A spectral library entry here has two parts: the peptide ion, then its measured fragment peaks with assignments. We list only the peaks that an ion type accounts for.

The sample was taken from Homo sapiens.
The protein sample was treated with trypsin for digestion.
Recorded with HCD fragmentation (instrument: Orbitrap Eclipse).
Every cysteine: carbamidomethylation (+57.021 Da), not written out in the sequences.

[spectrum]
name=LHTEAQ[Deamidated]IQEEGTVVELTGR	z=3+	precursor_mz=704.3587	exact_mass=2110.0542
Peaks
- 110.071 | 369 "imm(H)";
- 175.118 | 239 "y1";
- 232.140 | 248 "y2";
- 251.149 | 322 "b2";
- 333.189 | 295 "y3";
- 446.273 | 264 "y4";
- 552.287 | 184 "b5";
- 575.314 | 298 "y5";
- 674.389 | 999 "y6";
- 681.332 | 286 "b6";
- 698.361 | 476 "precursor-H2O+++";
- 719.346 | 217 "b13++";
- 773.452 | 294 "y7";
- 794.407 | 230 "b7";
- 931.532 | 383 "y9";
- 940.465 | 302 "b17++"
Match confidence: secure

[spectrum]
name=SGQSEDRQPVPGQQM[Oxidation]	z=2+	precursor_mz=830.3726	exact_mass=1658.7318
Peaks
- 101.070 | 29 "imm(Q)";
- 155.081 | 21 "int(PG)";
- 166.052 | 69 "y1";
- 186.086 | 28 "int(GQ)";
- 255.106 | 24 "b3-H2O";
- 257.123 | 20 "int(QQ)";
- 273.118 | 25 "b3";
- 276.100 | 100 "y2-H2O";
- 277.084 | 102 "y2-NH3";
- 283.139 | 136 "int(PGQ)";
- 294.111 | 79 "y2";
- 404.156 | 34 "y3-H2O";
- 405.142 | 22 "y3-NH3";
- 411.197 | 106 "int(PGQQ)";
- 422.167 | 17 "y3";
- 471.180 | 18 "b5-H2O";
- 481.287 | 17 "int(RQPV)";
- 512.246 | 96 "y5-CH4SO";
- 559.217 | 94 "y5-NH3";
- 576.243 | 942 "y5";
- 732.327 | 31 "a7";
- 747.848 | 44 "b14++";
- 760.318 | 110 "b7";
- 772.365 | 51 "y7";
- 821.357 | 27 "precursor-H2O++";
- 860.383 | 56 "a8";
- 888.377 | 112 "b8";
- 985.434 | 32 "b9";
- 1056.502 | 501 "a10";
- 1066.480 | 22 "b10-H2O";
- 1084.496 | 999 "b10";
- 1171.542 | 21 "y10";
- 1238.570 | 30 "b12";
- 1338.632 | 25 "a13";
- 1366.630 | 74 "b13"
Match confidence: secure